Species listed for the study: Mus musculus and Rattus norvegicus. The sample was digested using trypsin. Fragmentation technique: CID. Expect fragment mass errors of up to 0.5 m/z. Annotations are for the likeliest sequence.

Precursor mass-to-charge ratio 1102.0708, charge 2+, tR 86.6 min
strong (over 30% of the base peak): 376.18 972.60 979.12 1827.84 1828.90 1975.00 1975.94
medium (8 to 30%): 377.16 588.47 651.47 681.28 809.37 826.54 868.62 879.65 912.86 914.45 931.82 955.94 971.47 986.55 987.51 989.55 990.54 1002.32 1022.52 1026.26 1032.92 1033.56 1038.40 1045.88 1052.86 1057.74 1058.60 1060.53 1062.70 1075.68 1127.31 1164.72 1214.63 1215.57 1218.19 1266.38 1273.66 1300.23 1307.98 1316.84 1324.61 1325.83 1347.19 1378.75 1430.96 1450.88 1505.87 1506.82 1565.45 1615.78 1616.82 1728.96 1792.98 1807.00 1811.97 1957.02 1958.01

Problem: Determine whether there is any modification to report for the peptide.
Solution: No, there is none to report.

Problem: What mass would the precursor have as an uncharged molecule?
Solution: That works out to 2202.127 Da: (m/z − 1.00728) × 2.

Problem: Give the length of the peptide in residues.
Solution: Length: 20 residues.

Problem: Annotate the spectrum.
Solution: 376.18 = y3 +FPL | 588.47 = y5 +LV | 1214.63 = y11 | 1505.87 = y13 +QY | 826.54 = b8 | 989.55 = b9 +Y | 1324.61 = b12 +STF | 1615.78 = b15 +SGF | 1728.96 = b16 +L | 1827.84 = b17 +V | 1975.00 = b18 +F | 681.28 = b7-NH3 | 809.37 = b8-NH3 | 971.47 = b9-H2O | 1957.02 = b18-H2O | 377.16 = y3 M+1 | 990.54 = b9 M+1 | 1215.57 = y11 M+1 | 1506.82 = y13 M+1 | 1828.90 = b17 M+1 | 1958.01 = b18-H2O M+1 | 1975.94 = b18 M+1

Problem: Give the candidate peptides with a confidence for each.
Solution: GNLLGGWQYSTFSGFLVFPL (0.99)

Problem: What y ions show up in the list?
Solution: y3, y5, y11 and y13.

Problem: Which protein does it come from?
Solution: Cerebellin-4 (Cbln4, Q8BME9, Mus musculus), residues 179 to 198; the same sequence is also encoded elsewhere (other genes: 1).

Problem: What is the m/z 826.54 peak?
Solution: The peak at m/z 826.54 belongs to b8, i.e. the first 8 residues (GNLLGGWQ), charge 1+.

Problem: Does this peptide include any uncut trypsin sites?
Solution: It has none.